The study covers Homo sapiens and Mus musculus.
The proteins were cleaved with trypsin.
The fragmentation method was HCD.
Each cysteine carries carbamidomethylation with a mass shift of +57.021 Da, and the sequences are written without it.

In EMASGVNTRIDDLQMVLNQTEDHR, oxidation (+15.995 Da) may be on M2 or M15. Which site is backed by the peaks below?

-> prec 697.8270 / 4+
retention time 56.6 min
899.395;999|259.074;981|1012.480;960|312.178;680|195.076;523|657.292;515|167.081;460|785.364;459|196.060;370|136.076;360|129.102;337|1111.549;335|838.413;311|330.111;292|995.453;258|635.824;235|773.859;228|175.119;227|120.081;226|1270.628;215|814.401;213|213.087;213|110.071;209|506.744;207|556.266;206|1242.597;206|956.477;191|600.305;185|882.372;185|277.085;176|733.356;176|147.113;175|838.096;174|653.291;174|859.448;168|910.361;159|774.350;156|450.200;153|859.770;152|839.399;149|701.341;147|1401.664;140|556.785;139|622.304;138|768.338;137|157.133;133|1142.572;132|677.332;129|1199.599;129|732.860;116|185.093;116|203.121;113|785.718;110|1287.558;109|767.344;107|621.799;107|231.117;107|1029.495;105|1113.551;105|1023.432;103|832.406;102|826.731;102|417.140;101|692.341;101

Putting the modification on M2 matches b14++ at 773.859, y21+++ at 814.401 and y10+ at 1242.597; putting it on M15 does not. EM[+15.9949]ASGVNTRIDDLQMVLNQTEDHR, modified at M2.

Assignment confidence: 0.99
Fragment matches: y7+ at 899.395, b2-H2O+ at 259.074, y8+ at 1012.480, y2+ at 312.178, y5+ at 657.292, y9+ at 1111.549, b3-H2O+ at 330.111, y8-NH3+ at 995.453, b14++ at 773.859, y1+ at 175.119, y21+++ at 814.401, b2-CH4SO+ at 213.087, immonium H at 110.071, y8++ at 506.744, y10+ at 1242.597, y7-NH3+ at 882.372, b2+ at 277.085, y18+++ at 733.356, b12++ at 653.291, y7++ at 450.200, y10++ M+1 at 622.304, int. MV-CO at 203.121, b12-H2O+ at 1287.558, y6-H2O+ at 767.344, y10++ at 621.799, int. MV at 231.117, b4-H2O+ at 417.140